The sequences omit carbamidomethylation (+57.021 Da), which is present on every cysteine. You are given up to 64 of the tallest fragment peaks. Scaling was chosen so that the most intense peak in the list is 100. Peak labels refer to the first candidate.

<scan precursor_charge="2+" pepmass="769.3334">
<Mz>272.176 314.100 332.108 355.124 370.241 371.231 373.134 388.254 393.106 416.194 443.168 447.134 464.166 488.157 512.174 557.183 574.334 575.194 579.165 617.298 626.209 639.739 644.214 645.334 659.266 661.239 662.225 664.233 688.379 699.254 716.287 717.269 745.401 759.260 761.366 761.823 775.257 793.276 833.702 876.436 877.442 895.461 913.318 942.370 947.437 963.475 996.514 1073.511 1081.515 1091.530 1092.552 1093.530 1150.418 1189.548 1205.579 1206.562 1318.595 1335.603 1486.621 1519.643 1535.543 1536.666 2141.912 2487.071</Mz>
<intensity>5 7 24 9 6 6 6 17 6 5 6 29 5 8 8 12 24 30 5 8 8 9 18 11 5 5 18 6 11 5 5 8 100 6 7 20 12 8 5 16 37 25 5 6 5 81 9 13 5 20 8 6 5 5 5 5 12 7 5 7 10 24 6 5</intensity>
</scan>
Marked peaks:
388.254	y3 +QIK
574.334	y4 +W
688.379	y5 +N
745.401	y6 +G
876.436	y7 +M
963.475	y8 +S
1091.530	y9 +Q
1206.562	y10 +D
1335.603	y11 +E
332.108	b3 +SN[+0.9840]E
447.134	b4 +D
575.194	b5 +Q
662.225	b6 +S
793.276	b7 +M
1150.418	b10 +GNW
371.231	y3-NH3
1073.511	y9-H2O
1189.548	y10-NH3
1318.595	y11-NH3
314.100	b3-H2O
557.183	b5-H2O
644.214	b6-H2O
775.257	b7-H2O
355.124	EDQ-H2O internal
373.134	EDQ internal
Hits:
  SN[+0.9840]EDQSMGNWQIK, 95%
Mass error: +0.5 ppm; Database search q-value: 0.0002; Precursor neutral mass: 1536.652 Da; Order not fixed by the main ion series: S1-N2, Q11-K13

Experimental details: Sample species: Homo sapiens. Proteins were cut into peptides with trypsin. Spectra from timsTOF Pro. Fragment peaks have been charge-reduced to 1+ wherever their charge could be determined.